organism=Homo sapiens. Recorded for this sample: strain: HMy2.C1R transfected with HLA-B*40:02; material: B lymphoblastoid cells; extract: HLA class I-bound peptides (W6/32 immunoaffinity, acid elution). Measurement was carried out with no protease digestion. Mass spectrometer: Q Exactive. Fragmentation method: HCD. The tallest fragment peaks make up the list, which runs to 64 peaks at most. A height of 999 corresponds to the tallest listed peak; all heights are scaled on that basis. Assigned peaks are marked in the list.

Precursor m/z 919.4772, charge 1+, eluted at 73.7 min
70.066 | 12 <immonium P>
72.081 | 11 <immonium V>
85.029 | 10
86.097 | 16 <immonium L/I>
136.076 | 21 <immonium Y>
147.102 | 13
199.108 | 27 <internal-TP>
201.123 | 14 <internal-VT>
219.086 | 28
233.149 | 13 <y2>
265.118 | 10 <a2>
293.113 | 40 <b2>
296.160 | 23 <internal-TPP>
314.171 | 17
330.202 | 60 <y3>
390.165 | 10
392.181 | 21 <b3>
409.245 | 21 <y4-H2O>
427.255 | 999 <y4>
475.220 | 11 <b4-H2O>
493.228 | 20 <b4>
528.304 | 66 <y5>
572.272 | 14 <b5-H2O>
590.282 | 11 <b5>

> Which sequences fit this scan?
YEVTPPTL, probability 0.99

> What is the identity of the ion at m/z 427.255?
m/z 427.255 is identified as y4, representing the last 4 residues (PPTL), charge 1+.

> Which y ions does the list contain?
y2, y3, y4 and y5.

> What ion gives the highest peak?
The annotation at m/z 427.255 is y4, which stands for the last 4 residues (PPTL), charge 1+.

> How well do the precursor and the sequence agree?
Computed m/z 919.4771, giving +0.1 ppm error.